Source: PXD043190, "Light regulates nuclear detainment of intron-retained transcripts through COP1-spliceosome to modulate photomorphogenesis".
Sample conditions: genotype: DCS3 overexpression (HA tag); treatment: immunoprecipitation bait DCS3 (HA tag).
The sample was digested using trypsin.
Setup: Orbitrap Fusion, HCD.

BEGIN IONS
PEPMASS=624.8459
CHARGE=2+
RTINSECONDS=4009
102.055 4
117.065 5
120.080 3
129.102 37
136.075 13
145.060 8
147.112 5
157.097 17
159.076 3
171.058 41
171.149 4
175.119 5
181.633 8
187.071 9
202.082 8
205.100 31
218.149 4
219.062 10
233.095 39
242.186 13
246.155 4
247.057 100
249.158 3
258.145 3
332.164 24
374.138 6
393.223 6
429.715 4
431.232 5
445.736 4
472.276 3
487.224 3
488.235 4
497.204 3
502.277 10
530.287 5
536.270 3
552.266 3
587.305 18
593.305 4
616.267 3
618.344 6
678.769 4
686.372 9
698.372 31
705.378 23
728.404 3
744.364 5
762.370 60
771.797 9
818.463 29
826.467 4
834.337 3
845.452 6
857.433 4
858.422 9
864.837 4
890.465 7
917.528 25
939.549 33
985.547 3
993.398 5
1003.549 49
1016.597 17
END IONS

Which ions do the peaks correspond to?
{"y1 +K": 147.112, "y2 +A": 218.149, "y6": 618.344, "y7 +S": 705.378, "y8 +I": 818.463, "y9 +V": 917.528, "y10 +V": 1016.597, "b2 +TM": 233.095, "b3 +V": 332.164, "b4 +V": 431.232, "y1-18": 129.102, "a2": 205.100, "immonium E": 102.055}

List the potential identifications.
{"TMVVISSAELAK": "secure"}

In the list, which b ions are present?
b2, b3 and b4.

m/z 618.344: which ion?
The signal at m/z 618.344 is annotated y6: the last 6 residues (SAELAK), charge 1+.

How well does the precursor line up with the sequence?
Using the theoretical m/z of 624.8470, one obtains an error of -1.8 ppm.